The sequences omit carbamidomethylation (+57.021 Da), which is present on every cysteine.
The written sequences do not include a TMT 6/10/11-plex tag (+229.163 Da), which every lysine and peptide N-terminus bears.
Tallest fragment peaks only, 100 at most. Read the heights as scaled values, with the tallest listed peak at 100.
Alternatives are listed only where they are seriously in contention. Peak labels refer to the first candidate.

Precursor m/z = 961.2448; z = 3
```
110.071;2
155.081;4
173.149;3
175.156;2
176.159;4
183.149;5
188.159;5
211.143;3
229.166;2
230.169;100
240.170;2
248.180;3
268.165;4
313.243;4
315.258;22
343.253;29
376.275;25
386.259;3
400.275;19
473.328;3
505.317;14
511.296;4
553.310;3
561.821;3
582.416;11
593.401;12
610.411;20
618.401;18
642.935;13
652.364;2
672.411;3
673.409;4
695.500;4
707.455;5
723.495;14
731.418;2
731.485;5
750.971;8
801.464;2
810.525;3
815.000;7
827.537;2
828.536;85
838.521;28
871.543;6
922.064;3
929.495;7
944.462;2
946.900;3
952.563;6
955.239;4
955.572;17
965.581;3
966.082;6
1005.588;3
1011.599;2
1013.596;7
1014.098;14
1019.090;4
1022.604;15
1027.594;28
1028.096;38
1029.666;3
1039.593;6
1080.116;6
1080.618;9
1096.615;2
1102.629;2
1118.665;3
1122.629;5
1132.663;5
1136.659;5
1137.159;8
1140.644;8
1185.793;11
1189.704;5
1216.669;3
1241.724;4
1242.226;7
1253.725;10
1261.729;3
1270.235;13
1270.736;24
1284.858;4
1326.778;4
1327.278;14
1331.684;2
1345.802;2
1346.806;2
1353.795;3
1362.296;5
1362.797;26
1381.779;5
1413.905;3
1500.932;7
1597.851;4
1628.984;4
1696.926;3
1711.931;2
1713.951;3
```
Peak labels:
376.275 → y1 +K
505.317 → y2 +E
618.401 → y3 +L
731.485 → y4 +I
828.536 → y5 +P
1185.793 → y6 +K
593.401 → y6(2+)
1284.858 → y7 +V
642.935 → y7(2+)
1413.905 → y8 +E
707.455 → y8(2+)
1500.932 → y9 +S
750.971 → y9(2+)
1628.984 → y10 +Q
815.000 → y10(2+)
871.543 → y11(2+) +L
922.064 → y12(2+) +T
965.581 → y13(2+) +S
1022.604 → y14(2+) +N
1080.116 → y15(2+) +D
1136.659 → y16(2+) +L
1241.724 → y18(2+) +PI
1270.235 → y19(2+) +G
343.253 → b1 +I
400.275 → b2 +G
610.411 → b4 +PI
723.495 → b5 +L
838.521 → b6 +D
952.563 → b7 +N
1039.593 → b8 +S
1140.644 → b9 +T
1253.725 → b10 +L
1381.779 → b11 +Q
1597.851 → b13 +SE
1696.926 → b14 +V
1027.594 → b15(2+) +K
1132.663 → b17(2+) +PI
810.525 → y5-H2O
1013.596 → y14-H2O(2+)
1014.098 → y14-NH3(2+)
1261.729 → y19-NH3(2+)
1122.629 → b9-H2O
1019.090 → b15-NH3(2+)
315.258 → a1
582.416 → a4
695.500 → a5
1011.599 → a8
1353.795 → a11
955.239 → parent-H2O(3+)
955.572 → parent-NH3(3+)
155.081 → internal-GP
183.149 → internal-PI-CO
211.143 → internal-PI
268.165 → internal-GPI
673.409 → internal-SEVK
230.169 → whole tag
966.082 → y13(2+) iso1
1028.096 → b15(2+) iso1
1080.618 → y15(2+) iso1
1137.159 → y16(2+) iso1
1242.226 → y18(2+) iso1
1270.736 → y19(2+) iso1
Peptide call: IGPILDNSTLQSEVKPILEK
Confidence: near certain, 99%
Modifications: only the fixed ones
Theoretical neutral mass: 2880.7144 Da
Precursor mass error: -0.7 ppm
Precursor neutral mass: 2880.713 Da
Order taken from the database: P3-I4

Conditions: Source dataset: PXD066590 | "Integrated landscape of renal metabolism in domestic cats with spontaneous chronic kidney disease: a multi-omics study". Sample origin: Felis catus. Sample conditions: material: kidney cortex. The proteins underwent trypsin digestion. The mass spectrometer used for acquisition was Orbitrap Fusion Lumos.